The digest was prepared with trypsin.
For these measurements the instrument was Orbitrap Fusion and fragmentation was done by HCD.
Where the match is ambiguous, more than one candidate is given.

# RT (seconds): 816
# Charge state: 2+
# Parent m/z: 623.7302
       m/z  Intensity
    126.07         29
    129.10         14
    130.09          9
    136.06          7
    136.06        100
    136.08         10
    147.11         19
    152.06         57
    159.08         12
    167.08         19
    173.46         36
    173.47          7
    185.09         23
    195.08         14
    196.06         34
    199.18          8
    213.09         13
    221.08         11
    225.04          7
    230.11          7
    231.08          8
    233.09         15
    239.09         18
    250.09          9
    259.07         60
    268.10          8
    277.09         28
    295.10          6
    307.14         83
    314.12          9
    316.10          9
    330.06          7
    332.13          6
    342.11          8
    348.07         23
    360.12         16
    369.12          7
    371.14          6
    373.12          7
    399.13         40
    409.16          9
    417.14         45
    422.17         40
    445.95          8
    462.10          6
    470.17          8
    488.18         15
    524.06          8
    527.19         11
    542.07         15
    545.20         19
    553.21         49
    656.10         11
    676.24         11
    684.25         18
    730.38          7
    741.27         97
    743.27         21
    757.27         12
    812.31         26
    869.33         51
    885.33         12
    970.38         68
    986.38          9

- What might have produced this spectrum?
  1. EM[+15.9949]TGAGMMDC[+57.0215]K - very high, 99%

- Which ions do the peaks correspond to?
  147.11 [y1] | 307.14 [y2] | 422.17 [y3] | 553.21 [y4] | 684.25 [y5] | 741.27 [y6] | 371.14 [y6²⁺] | 812.31 [y7] | 869.33 [y8] | 970.38 [y9] | 277.09 [b2] | 129.10 [y1-H2O] | 130.09 [y1-NH3] | 213.09 [b2-CH4SO] | 259.07 [b2-H2O] | 360.12 [b3-H2O] | 417.14 [b4-H2O] | 488.18 [b5-H2O] | 545.20 [b6-H2O] | 676.24 [b7-H2O] | 159.08 [int(TG)] | 230.11 [int(TGA)]

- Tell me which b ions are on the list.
  b2.

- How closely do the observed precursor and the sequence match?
  The error is -3.2 ppm relative to the theoretical m/z of 623.7322.

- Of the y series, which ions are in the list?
  y1, y2, y3, y4, y5, y6, y7, y8 and y9.

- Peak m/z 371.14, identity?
  The ion y6²⁺ accounts for m/z 371.14: the last 6 residues (GMMDCK), charge 2+.